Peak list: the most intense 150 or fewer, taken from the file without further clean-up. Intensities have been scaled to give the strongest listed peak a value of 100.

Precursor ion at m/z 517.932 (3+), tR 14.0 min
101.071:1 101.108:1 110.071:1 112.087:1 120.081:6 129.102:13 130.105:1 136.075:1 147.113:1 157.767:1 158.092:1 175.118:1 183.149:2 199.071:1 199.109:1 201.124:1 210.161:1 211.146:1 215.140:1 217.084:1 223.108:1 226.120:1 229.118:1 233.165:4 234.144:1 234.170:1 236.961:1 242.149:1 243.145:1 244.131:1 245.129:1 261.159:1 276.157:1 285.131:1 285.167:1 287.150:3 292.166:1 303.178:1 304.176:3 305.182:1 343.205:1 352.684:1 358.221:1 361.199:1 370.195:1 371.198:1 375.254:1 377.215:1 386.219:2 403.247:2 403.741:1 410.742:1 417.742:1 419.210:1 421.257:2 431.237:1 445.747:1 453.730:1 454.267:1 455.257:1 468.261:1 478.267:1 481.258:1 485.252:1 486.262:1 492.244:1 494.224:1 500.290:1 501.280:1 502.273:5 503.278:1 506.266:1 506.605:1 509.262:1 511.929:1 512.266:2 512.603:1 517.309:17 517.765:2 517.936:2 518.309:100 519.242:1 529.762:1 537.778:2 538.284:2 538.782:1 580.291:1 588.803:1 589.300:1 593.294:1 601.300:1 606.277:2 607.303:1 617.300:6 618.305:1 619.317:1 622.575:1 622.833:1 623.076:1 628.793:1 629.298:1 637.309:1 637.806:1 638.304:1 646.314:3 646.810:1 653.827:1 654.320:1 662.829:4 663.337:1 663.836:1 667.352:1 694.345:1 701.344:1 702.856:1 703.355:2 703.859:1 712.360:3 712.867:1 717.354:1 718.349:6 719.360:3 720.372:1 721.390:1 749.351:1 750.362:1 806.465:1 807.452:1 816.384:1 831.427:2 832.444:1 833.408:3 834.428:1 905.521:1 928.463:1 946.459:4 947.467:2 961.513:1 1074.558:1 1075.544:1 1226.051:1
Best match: FIDTNKNLNDTTR
Match confidence: 99%
Mods: none; Monoisotopic mass: 1550.7689 Da; Explained intensity: 12%; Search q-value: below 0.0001; Species: Akkermansia muciniphila; Neutral mass: 1550.774 Da; Stretches of unproven order: K6-N7
Ion assignments:
175.118: y1+
377.215: y3+
492.244: y4+
606.277: y5+
961.513: y8+
481.258: y8++
1075.544: y9+
588.803: y10++
646.314: y11++
702.856: y12++
261.159: b2+
833.408: b7+
158.092: y1-NH3+
701.344: y6-H2O+
529.762: y9-NH3++
580.291: y10-NH3++
637.309: y11-H2O++
637.806: y11-NH3++
694.345: y12-NH3++
243.145: b2-H2O+
816.384: b7-NH3+
233.165: a2+
511.929: p-H2O+++
101.108: imm K
112.087: imm R-NH3
120.081: imm F
234.170: a2+ 13C
589.300: y10++ 13C
638.304: y11-NH3++ 13C

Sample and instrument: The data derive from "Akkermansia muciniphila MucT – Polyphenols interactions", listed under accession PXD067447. The specimen is from Akkermansia muciniphila ATCC BAA-835. Sample details: strain: MucT (ATCC BAA-835); material: cells; medium: basal medium; treatment: vehicle control; time: 21 h. enzyme=trypsin. Setup: Orbitrap Exploris 480, HCD.